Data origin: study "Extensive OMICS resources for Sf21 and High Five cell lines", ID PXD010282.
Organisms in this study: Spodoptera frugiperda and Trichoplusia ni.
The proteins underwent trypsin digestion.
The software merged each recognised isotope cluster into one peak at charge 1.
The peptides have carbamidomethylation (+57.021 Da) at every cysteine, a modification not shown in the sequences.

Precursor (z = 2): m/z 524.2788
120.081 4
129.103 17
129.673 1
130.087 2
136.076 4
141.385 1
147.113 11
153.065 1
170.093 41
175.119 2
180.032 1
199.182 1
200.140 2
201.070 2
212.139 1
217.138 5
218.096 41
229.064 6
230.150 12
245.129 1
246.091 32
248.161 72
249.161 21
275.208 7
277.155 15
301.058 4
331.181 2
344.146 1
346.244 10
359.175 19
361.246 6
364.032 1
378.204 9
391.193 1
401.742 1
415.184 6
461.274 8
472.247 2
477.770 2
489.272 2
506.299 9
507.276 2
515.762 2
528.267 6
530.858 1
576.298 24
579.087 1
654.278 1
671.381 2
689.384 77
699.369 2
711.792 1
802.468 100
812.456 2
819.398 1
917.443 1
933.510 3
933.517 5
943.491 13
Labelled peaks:
m/z 147.113: y1
m/z 275.208: y2
m/z 346.244: y3
m/z 461.274: y4
m/z 576.298: y5
m/z 689.384: y6
m/z 802.468: y7
m/z 401.742: y7^2
m/z 933.510: y8
m/z 246.091: b2
m/z 359.175: b3
m/z 129.103: y1-H2O
m/z 130.087: y1-NH3
m/z 229.064: b2-NH3
m/z 218.096: a2
m/z 331.181: a3
m/z 515.762: prec-NH3^2
m/z 200.140: internal-AK
m/z 344.146: internal-LDD
m/z 415.184: internal-LDDA
ID: NMLLDDAKK (firm, 99%)
Modifications: none; Chemical formula: C44H78N12O15S; Calculated mass: 1046.5430 Da; Share of listed intensity explained: 59%; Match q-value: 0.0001; Protein: Uncharacterized protein C7orf50 homolog (LOC113496818, A0A7E5VUF9); Location: 177-185; Organism: Trichoplusia ni; Neutral mass: 1046.543 Da; Order not shown by the fragments: none